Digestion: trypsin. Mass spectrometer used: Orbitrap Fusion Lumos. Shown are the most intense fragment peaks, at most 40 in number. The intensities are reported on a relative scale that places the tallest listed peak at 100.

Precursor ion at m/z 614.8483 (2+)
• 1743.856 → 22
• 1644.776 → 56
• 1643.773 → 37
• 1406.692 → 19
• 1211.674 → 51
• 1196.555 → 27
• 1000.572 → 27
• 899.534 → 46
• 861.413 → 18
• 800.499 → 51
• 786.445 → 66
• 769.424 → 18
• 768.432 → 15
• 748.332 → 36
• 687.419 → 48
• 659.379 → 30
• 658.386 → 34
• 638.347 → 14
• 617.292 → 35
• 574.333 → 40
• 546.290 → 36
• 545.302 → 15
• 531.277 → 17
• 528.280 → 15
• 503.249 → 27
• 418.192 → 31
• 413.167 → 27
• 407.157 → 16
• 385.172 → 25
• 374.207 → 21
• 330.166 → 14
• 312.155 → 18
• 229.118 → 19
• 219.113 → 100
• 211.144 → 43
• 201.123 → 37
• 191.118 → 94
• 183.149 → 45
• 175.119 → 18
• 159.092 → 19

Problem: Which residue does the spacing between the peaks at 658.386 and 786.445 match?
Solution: Measured gap 128.059 versus residue mass 128.059: a match to glutamine (Q).

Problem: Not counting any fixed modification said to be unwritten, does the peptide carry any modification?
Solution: None to report.

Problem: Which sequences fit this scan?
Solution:
- DLTLQIEQLR (99%)

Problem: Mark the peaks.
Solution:
ion	m/z
y1	175.12
a2	201.12
b2	229.12
b3-H2O	312.16
b3	330.17
y4-NH3	528.28
y4	545.30
y5	658.39
y6-H2O	768.43
y6-NH3	769.42
y6	786.45
y7	899.53
y8	1000.57

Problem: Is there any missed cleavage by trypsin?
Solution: Count: 0.

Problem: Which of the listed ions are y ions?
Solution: y1, y4, y5, y6, y7 and y8.